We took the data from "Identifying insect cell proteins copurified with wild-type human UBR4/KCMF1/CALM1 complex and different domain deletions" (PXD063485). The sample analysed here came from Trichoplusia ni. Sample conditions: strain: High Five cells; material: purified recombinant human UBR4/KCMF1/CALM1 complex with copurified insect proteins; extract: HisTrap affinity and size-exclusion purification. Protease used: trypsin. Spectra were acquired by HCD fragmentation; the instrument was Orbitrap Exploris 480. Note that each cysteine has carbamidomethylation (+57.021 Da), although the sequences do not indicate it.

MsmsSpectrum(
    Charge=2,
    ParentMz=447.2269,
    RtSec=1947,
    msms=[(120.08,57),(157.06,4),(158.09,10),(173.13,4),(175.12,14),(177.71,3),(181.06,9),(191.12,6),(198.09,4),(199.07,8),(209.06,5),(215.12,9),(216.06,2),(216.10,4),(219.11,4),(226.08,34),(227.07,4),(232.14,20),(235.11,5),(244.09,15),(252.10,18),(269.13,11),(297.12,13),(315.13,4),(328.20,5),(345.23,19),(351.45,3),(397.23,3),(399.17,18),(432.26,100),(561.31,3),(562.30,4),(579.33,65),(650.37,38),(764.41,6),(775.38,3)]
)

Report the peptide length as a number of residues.
8 residues in total.

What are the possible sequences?
ENAFSLGR - confident

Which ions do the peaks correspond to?
175.12: y1
232.14: y2
345.23: y3
432.26: y4
579.33: y5
650.37: y6
764.41: y7
244.09: b2
315.13: b3
158.09: y1-NH3
215.12: y2-NH3
328.20: y3-NH3
561.31: y5-H2O
562.30: y5-NH3
226.08: b2-H2O
227.07: b2-NH3
297.12: b3-H2O
216.10: a2
191.12: AF-CO internal
219.11: AF internal
235.11: FS internal
120.08: imm(F)